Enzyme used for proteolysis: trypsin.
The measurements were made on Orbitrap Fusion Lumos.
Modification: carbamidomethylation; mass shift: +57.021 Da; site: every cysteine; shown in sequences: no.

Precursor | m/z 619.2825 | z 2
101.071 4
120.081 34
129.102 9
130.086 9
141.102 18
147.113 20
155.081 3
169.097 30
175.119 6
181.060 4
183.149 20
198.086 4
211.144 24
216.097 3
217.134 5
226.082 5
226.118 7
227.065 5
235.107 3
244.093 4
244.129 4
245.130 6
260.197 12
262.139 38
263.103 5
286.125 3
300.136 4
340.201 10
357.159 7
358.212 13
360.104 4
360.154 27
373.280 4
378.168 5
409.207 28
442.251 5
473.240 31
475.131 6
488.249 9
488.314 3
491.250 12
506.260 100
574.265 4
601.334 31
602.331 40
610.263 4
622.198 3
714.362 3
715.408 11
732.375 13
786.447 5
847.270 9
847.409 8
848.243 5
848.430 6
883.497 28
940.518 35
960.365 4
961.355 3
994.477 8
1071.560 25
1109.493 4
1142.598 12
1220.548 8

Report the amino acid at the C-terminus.
Residue: lysine (K).

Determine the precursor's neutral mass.
Take the m/z, subtract 1.00728, multiply what remains by 2, and you get 1236.550 Da.

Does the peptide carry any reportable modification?
No, nothing to report.

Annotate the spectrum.
147.11 [y1 +K], 260.20 [y2 +L], 373.28 [y3 +I], 488.31 [y4 +D], 732.38 [y6 +ED], 847.41 [y7 +D], 994.48 [y8 +F], 1109.49 [y9 +D], 244.09 [b2 +QD], 129.10 [y1-18], 130.09 [y1-17], 714.36 [y6-18], 226.08 [b2-18], 227.07 [b2-17], 847.27 [b7-18], 960.37 [b8-18], 961.36 [b8-17], 101.07 [a1], 216.10 [a2], 120.08 [imm F]

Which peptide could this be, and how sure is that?
QDFDEDDILK
Confidence: 0.99

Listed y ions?
y1, y2, y3, y4, y6, y7, y8 and y9.